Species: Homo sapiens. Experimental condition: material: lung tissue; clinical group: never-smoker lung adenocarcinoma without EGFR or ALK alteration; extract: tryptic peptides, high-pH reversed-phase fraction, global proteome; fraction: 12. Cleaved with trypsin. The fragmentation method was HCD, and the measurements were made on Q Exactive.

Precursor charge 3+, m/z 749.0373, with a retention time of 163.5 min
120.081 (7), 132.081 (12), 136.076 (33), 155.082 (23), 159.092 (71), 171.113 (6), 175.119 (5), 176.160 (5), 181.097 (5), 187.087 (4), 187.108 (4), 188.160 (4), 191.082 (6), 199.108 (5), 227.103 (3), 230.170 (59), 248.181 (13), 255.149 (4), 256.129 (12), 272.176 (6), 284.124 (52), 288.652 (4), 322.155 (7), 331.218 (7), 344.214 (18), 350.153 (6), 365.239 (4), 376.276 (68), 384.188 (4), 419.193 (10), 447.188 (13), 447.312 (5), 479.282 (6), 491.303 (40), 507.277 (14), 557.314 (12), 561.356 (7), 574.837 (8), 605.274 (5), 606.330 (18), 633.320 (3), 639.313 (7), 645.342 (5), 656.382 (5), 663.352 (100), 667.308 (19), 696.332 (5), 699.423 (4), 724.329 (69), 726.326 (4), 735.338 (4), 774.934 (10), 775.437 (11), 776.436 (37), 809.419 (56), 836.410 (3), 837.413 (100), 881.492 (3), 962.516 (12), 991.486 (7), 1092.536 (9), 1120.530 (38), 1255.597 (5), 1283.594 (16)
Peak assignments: 136.076 [imm. Y] | 155.082 [int PG] | 159.092 [imm. W] | 171.113 [int GL] | 230.170 [tag ion] | 284.124 [int PGE] | 322.155 [int YW-CO] | 344.214 [b1] | 350.153 [int YW] | 376.276 [y1] | 447.188 [int PGEY] | 479.282 [a2] | 491.303 [y2] | 507.277 [b2] | 606.330 [y3] | 639.313 [a3] | 645.342 [y4-H2O] | 663.352 [y4] | 667.308 [b3] | 696.332 [y10-NH3++] | 724.329 [b4] | 776.436 [y5] | 809.419 [a5] | 837.413 [b5] | 962.516 [y6] | 991.486 [b7] | 1092.536 [a8] | 1120.530 [b8] | 1255.597 [a9] | 1283.594 [b9]
Candidate sequences:
1) [TMT6plex]-NYC[Carbamidomethyl]GLPGEYWLGN[Deamidated]DK[TMT6plex]: confident, 99%
Calculated mass: 2244.0927 Da
Backbone bonds with an ion: 13 of 14
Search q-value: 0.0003
Source protein: Fibrinogen beta chain (FGB, P02675)
Species: Homo sapiens
Order taken from the database: P6-G7